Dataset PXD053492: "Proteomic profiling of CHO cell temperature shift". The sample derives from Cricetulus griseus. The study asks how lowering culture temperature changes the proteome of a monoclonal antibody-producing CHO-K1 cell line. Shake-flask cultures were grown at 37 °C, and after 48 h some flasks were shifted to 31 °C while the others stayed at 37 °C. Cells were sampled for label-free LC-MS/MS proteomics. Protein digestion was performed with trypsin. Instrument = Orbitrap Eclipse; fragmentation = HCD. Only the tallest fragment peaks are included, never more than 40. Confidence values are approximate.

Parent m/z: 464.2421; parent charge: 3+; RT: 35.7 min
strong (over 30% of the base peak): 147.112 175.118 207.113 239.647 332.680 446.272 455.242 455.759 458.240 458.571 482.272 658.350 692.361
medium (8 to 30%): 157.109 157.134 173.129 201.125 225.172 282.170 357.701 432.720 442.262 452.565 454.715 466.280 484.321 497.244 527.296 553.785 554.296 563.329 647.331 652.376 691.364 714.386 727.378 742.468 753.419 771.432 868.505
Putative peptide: QRLEAEADRFR (0.99)
Elemental formula: C58H95N21O19
Precursor neutral mass: 1389.704 Da
Peak annotations:
  175.118 y1
  458.571 precursor-NH3^3+
  458.240 precursor-H2O^3+
  332.680 y5^2+
  239.647 y3^2+
  553.785 y9^2+
  432.720 y7^2+
  727.378 b6
  157.109 y1-H2O
  647.331 y5-NH3
  527.296 b4
  497.244 y8^2+
Likely also present: RLPDGLTR, 2+, precursor 464.27. Ions: y4 446.272, b4 482.272, b6 652.376, y6 658.350